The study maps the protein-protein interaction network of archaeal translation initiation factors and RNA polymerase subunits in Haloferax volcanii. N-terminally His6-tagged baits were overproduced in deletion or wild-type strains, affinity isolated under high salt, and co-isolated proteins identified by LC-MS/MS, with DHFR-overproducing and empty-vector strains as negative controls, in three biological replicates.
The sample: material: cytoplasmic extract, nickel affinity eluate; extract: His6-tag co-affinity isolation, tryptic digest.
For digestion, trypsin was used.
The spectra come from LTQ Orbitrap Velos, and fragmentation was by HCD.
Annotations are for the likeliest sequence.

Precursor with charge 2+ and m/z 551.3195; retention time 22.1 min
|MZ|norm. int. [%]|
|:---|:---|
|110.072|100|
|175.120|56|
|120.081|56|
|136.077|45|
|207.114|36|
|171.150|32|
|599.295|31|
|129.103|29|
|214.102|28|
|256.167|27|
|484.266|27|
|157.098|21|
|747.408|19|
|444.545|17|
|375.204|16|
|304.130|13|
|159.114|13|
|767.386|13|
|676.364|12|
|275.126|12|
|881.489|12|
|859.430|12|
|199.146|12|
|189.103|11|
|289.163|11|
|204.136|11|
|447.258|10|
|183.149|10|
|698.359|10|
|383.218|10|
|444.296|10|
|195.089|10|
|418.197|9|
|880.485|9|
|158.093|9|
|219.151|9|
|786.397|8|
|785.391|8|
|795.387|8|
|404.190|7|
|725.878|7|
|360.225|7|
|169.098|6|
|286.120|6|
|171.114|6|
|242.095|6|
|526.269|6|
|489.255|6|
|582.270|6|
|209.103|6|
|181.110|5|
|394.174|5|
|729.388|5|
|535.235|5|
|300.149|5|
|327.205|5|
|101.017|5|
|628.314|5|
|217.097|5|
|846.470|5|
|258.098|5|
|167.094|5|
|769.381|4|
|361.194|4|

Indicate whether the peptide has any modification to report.
No.

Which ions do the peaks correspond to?
204.136 = y2, 360.225 = y4, 447.258 = y5, 676.364 = y8, 747.408 = y9, 846.470 = y10, 157.098 = b2, 256.167 = b3, 729.388 = y9-H2O, 880.485 = b11-H2O, 129.103 = a2

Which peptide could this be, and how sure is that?
  GVVVAGTASGVGK, probability 99%

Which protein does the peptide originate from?
Cobyrinate a,c-diamide synthase (cbiA, A0A558GBF0), residues 3 to 15.

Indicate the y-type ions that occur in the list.
y2, y4, y5, y8, y9 and y10.

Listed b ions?
b2 and b3.

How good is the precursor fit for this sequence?
That is an error of +5.0 ppm, since the calculated m/z is 551.3168.